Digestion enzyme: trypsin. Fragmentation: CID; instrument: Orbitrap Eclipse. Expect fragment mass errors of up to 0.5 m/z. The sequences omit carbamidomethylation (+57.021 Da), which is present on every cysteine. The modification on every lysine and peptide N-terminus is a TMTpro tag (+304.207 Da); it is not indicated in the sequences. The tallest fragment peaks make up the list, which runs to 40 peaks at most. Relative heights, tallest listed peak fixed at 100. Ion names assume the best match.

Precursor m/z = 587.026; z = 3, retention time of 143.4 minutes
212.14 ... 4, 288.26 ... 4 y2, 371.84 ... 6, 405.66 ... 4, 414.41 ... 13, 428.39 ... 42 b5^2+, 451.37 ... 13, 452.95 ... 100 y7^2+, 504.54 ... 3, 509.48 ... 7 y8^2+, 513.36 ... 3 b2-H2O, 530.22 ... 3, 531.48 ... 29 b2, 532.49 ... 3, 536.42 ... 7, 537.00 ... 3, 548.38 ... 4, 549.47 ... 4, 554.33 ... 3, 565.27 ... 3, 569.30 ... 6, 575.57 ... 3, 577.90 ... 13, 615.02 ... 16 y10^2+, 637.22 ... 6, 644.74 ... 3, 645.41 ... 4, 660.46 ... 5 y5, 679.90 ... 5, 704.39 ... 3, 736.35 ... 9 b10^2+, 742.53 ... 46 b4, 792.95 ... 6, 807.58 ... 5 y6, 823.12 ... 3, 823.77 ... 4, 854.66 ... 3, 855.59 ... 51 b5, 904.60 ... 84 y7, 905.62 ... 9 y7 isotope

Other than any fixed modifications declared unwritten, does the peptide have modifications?
No, none.

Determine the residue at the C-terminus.
R = arginine.

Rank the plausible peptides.
LIPNIPFQMLLR - 99%